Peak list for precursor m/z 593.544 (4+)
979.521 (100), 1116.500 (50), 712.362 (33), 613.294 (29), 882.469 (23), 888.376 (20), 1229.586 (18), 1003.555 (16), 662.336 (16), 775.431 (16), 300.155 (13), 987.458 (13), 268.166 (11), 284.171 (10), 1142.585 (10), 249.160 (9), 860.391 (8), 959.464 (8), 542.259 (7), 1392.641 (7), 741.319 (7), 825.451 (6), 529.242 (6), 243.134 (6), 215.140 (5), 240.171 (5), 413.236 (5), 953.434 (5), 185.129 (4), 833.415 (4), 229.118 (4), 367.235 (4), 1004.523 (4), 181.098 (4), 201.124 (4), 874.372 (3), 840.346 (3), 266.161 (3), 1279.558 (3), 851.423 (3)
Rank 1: LYDHPDFVELYPGIVAEEHK, probability 99%
PTMs: none
Chemical formula: C111H159N25O33
Monoisotopic mass: 2370.1532 Da
Explained intensity: 76%
Cleavages seen: 12 of 19
Protein: Linoleate diol synthase (SMACR_09193, A0A8S9A3N1)
Location: 576-595
Species: Sordaria macrospora
Order not fixed by the main ion series: L1-H4, P5-D6, F7-V8, H19-K20
Marked peaks:
979.521 (100) (y(9)), 1116.500 (50) (b(9)), 712.362 (33) (y(6)), 613.294 (29) (y(5)), 882.469 (23) (y(8)), 888.376 (20) (?), 1229.586 (18) (b(10)), 1003.555 (16) (?), 662.336 (16) (?), 775.431 (16) (?), 300.155 (13) (int. VAE), 987.458 (13) (b(8)), 268.166 (11) (int. PGI), 284.171 (10) (y(2)), 1142.585 (10) (y(10)), 249.160 (9) (a(2)), 860.391 (8) (?), 959.464 (8) (a(8)), 542.259 (7) (y(4)), 1392.641 (7) (b(11)), 741.319 (7) (b(6)), 825.451 (6) (y(7)), 529.242 (6) (b(4)), 243.134 (6) (int. EL), 215.140 (5) (int. EL-CO), 240.171 (5) (?), 413.236 (5) (?), 953.434 (5) (?), 185.129 (4) (?), 833.415 (4) (?), 229.118 (4) (int. VE), 367.235 (4) (int. PGIV), 1004.523 (4) (?), 181.098 (4) (?), 201.124 (4) (int. VE-CO), 874.372 (3) (?), 840.346 (3) (?), 266.161 (3) (y(2)-H2O), 1279.558 (3) (?), 851.423 (3) (?)

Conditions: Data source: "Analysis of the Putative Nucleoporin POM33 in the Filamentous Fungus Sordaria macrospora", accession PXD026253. Sample source (organism): Sordaria macrospora. Experimental condition: material: mycelium; medium: biomalt maize medium (BMM), liquid; time: 3 days growth; extract: anti-TagRFP-T pulldown, in-gel tryptic digest. The proteins were cleaved with trypsin. Acquisition was done on Q Exactive HF. Multiply charged fragments may be listed at their singly charged m/z, since the data were charge-deconvoluted.